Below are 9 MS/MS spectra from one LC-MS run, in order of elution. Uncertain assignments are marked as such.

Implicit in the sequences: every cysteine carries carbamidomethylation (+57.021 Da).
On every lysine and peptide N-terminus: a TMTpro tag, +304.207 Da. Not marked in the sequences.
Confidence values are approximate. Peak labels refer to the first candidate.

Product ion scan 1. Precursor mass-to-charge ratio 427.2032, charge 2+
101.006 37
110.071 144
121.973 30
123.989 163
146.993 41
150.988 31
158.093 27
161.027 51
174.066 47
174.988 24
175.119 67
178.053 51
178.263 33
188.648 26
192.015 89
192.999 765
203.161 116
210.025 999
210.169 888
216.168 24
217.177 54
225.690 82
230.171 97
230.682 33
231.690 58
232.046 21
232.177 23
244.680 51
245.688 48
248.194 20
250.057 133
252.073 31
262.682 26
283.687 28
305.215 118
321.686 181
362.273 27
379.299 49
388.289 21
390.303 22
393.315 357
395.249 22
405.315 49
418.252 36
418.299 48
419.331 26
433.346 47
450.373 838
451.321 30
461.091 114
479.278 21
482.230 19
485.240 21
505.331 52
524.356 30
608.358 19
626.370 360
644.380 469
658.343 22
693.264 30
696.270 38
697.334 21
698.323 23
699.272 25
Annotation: no ion series assigned
Sequence: unassigned

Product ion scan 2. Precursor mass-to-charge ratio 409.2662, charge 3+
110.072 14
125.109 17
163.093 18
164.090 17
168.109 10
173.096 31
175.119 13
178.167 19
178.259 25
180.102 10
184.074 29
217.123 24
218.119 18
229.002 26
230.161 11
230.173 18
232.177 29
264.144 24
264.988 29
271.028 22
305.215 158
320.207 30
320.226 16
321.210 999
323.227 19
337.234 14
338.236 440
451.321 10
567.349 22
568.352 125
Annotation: no ion series assigned
Sequence: no reliable match

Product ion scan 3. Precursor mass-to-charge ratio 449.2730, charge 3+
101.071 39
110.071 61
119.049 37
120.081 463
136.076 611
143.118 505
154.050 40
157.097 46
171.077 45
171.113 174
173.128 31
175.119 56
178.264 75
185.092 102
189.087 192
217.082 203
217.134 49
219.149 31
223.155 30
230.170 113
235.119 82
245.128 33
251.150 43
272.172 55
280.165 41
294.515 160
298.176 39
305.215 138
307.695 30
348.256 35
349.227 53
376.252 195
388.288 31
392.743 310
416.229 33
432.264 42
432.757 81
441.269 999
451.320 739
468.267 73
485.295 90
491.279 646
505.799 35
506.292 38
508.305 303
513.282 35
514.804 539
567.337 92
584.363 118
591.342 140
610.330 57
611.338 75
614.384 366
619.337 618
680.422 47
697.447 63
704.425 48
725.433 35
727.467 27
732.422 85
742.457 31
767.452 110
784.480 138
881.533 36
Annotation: no ion series assigned
Sequence: none found

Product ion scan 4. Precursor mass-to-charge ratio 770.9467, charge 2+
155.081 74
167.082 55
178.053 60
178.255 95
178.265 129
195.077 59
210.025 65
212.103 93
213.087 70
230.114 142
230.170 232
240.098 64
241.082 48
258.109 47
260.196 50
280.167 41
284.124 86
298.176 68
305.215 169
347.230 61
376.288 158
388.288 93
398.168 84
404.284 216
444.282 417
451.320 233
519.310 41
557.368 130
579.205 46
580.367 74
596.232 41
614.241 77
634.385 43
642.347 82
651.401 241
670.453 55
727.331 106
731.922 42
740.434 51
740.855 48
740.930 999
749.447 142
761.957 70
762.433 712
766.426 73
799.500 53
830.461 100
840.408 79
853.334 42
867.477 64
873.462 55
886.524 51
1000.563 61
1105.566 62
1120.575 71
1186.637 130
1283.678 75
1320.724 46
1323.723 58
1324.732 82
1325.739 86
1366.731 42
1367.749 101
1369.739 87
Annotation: 305.215 [intact tag] | 451.320 [y1] | 580.367 [y2] | 634.385 [y3-17] | 651.401 [y3] | 762.433 [parent-17^2] | 766.426 [y4] | 873.462 [b6-17]
Sequence: SLAQADAEK (40%) or ISEQQAEK (20%) or something unlisted (40%)

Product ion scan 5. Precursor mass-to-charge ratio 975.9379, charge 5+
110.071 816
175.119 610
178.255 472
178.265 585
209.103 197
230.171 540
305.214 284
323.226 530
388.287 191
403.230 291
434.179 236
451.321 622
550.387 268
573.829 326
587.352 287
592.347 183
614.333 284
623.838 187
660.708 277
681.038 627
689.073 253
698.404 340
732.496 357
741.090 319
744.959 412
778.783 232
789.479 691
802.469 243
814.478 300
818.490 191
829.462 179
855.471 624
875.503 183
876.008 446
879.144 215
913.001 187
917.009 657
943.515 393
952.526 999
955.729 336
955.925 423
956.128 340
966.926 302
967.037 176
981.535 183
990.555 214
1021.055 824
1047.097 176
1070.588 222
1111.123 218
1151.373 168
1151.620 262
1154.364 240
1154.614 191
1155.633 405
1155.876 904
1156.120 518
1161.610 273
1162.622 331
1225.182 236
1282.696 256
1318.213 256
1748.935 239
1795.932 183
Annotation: no ion series assigned
Sequence: unknown

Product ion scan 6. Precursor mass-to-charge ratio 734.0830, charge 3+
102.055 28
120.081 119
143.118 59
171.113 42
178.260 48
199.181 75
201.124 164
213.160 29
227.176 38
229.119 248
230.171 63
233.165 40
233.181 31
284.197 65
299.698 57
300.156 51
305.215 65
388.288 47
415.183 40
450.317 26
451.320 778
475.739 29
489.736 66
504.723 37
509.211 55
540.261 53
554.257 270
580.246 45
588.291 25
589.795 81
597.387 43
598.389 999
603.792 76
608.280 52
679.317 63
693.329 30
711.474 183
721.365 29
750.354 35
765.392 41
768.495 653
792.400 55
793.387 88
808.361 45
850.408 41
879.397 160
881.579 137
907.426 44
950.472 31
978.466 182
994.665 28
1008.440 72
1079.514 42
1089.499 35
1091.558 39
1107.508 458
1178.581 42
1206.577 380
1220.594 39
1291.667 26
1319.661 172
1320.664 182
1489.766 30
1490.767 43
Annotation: no ion series assigned
Sequence: not identified

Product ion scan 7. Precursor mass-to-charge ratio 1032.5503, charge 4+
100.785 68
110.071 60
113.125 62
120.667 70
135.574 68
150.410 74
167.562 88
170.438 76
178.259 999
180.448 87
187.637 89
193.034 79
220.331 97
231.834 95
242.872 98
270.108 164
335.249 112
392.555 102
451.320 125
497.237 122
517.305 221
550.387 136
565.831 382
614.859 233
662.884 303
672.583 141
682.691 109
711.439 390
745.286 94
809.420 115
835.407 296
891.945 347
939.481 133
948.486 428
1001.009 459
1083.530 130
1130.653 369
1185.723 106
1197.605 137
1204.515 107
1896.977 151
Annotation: 110.071 [immonium H] | 270.108 [internal PGD] | 451.320 [y1] | 497.237 [internal PGDVQ] | 517.305 [y7^2] | 565.831 [y8^2] | 662.884 [y10^2] | 711.439 [y3] | 835.407 [b12^2] | 891.945 [b13^2] | 939.481 [b14-18^2] | 948.486 [b14^2] | 1130.653 [y8]
Sequence: MQVAEGPWAHEELLPGDVQQALVPPPPPGAPYK (90%)
Calculated mass: 4126.1847 Da
Backbone bonds with an ion: 8 of 32
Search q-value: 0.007

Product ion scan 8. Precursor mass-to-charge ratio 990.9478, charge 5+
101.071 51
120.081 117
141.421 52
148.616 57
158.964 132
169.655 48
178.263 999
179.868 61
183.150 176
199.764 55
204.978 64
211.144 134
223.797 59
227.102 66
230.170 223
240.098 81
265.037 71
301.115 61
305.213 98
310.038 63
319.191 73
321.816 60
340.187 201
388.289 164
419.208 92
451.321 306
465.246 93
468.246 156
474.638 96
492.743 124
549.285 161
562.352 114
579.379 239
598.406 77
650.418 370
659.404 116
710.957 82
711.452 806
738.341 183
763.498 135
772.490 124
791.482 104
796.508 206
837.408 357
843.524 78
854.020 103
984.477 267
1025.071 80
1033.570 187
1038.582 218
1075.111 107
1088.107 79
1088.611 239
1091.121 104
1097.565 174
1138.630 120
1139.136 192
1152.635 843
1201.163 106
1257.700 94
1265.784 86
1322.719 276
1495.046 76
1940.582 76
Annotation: no ion series assigned
Sequence: unknown

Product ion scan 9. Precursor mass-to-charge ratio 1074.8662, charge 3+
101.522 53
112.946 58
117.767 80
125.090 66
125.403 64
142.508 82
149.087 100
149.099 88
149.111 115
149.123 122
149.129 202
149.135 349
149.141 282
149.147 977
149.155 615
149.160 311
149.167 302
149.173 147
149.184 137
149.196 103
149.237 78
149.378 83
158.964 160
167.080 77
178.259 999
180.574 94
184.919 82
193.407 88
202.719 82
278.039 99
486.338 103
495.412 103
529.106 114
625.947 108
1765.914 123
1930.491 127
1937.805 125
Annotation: no ion series assigned
Sequence: not identified

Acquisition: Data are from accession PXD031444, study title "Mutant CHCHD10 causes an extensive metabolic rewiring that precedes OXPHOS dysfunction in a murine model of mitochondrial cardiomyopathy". The sample comes from Mus musculus. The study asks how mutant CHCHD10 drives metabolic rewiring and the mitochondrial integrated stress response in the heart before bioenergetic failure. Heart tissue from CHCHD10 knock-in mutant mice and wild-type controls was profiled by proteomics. Recorded for this sample: material: heart. enzyme=trypsin. MS/MS on Orbitrap Fusion Lumos, fragmentation by HCD.